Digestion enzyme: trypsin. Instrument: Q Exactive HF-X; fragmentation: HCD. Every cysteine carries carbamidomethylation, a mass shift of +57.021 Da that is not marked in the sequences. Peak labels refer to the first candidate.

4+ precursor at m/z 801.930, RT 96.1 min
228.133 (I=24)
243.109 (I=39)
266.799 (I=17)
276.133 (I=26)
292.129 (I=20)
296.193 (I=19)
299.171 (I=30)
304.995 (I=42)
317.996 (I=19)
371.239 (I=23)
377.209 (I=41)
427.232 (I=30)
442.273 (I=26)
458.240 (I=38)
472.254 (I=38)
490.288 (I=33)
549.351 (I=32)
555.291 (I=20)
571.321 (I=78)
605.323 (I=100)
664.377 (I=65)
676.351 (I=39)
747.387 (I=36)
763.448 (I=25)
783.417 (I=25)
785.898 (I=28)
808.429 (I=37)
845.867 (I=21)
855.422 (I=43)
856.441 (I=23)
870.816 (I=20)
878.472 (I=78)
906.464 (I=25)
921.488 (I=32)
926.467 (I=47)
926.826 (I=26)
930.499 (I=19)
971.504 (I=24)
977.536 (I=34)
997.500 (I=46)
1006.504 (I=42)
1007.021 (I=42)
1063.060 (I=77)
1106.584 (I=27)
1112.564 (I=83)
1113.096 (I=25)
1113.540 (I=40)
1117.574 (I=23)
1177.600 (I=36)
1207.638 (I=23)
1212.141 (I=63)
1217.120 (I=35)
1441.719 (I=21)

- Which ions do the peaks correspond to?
  y4 (549.351); y5 +D (664.377); y6 +V (763.448); y7 +D (878.472); y8 +V (977.536); y9 +E (1106.584); y10 +T (1207.638); y12 +YA (1441.719); y13++ +E (785.898); y15++ +LK (906.464); y17++ +AE (1006.504); y18++ +L (1063.060); y21++ +AQV (1212.141); y21+++ (808.429); y24+++ +QNI (926.826); b3 +LAN (299.171); b4 +Q (427.232); b5 +Q (555.291); y17-H2O++ (997.500)

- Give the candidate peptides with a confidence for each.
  {"LANQQNIAQVLAELKEYATEVDVDFVRK": "99%"}

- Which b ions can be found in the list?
  b3, b4 and b5.

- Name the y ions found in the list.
  y4, y5, y6, y7, y8, y9, y10, y12, y13, y15, y17, y18, y21 and y24.

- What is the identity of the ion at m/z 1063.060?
  mz=1063.060; ion=y18++; description=the last 18 residues (LAELKEYATEVDVDFVRK), charge 2+